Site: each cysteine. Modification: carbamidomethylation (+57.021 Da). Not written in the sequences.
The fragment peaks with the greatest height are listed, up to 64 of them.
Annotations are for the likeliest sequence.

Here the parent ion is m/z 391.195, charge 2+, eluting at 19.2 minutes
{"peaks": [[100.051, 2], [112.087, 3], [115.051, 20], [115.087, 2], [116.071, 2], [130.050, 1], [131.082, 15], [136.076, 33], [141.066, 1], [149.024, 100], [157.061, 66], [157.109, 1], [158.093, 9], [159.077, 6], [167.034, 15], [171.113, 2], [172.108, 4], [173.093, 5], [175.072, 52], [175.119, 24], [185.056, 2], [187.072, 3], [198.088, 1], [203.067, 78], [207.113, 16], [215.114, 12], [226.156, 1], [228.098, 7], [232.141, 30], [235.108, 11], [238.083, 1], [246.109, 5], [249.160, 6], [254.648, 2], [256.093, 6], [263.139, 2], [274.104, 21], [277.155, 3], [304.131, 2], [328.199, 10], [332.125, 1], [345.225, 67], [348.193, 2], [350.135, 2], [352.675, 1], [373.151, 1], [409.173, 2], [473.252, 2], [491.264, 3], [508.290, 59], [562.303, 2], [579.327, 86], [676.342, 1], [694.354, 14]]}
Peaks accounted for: 175.119 [y1 +R]; 232.141 [y2 +G]; 345.225 [y3 +L]; 508.290 [y4 +Y]; 254.648 [y4^2+]; 579.327 [y5 +A]; 694.354 [y6 +D]; 203.067 [b2 +SD]; 274.104 [b3 +A]; 157.109 [y1-H2O]; 158.093 [y1-NH3]; 215.114 [y2-NH3]; 328.199 [y3-NH3]; 491.264 [y4-NH3]; 562.303 [y5-NH3]; 676.342 [y6-H2O]; 185.056 [b2-H2O]; 256.093 [b3-H2O]; 175.072 [a2]; 246.109 [a3]; 159.077 [DA-CO internal]; 171.113 [LG internal]; 187.072 [DA internal]; 207.113 [AY-CO internal]; 235.108 [AY internal]; 249.160 [YL-CO internal]; 277.155 [YL internal]; 348.193 [AYL internal]; 350.135 [DAY internal]; 112.087 [Imm-R-NH3]; 136.076 [Imm-Y]
Call: SDAYLGR - almost certain
Modified residues: none
Chemical formula: C33H52N10O12
Monoisotopic mass: 780.3766 Da
Matched intensity: 69%
Source protein: ATP synthase subunit alpha, chloroplastic (atpA, P06283)
Location: 101-107
Neutral mass: 780.375 Da
Peptide ends: one end was not made by the enzyme

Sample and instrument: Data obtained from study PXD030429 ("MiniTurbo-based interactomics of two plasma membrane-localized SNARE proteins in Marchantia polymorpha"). Organism of origin: Marchantia polymorpha. The enzyme used for digestion was trypsin. Fragment spectra were generated by HCD and measured on Q Exactive.